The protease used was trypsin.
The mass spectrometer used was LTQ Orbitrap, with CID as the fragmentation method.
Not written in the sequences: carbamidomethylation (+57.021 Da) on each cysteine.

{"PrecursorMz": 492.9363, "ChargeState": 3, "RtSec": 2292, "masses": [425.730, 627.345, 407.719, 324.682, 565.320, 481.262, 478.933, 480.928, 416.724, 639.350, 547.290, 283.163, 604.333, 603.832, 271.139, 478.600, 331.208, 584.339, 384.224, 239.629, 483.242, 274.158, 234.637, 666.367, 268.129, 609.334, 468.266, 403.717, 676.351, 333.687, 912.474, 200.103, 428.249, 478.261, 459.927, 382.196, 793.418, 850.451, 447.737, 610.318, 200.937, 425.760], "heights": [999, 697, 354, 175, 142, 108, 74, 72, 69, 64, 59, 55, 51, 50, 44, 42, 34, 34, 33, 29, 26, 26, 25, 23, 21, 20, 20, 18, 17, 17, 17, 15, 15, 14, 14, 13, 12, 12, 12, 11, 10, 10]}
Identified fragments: 331.208 = y3 +GVR; 468.266 = y4 +H; 234.637 = y4²⁺; 565.320 = y5 +P; 283.163 = y5²⁺; 666.367 = y6 +T; 333.687 = y6²⁺; 850.451 = y8 +PS; 425.730 = y8²⁺; 483.242 = y9²⁺ +D; 547.290 = y10²⁺ +K; 603.832 = y11²⁺ +I; 639.350 = y12²⁺ +A; 200.103 = b2 +[Carbamyl]-GV; 271.139 = b3 +A; 384.224 = b4 +I; 627.345 = b6 +KD; 912.474 = b9 +PST; 324.682 = y6-H2O²⁺; 416.724 = y8-H2O²⁺; 609.334 = b6-H2O; 610.318 = b6-NH3; 793.418 = b8-H2O; 447.737 = b9-H2O²⁺; 428.249 = internal AIKD; 604.333 = y11²⁺ 13C
Peptide matches:
1. [Carbamyl]-GVAIKDPSTPHGVR (80%)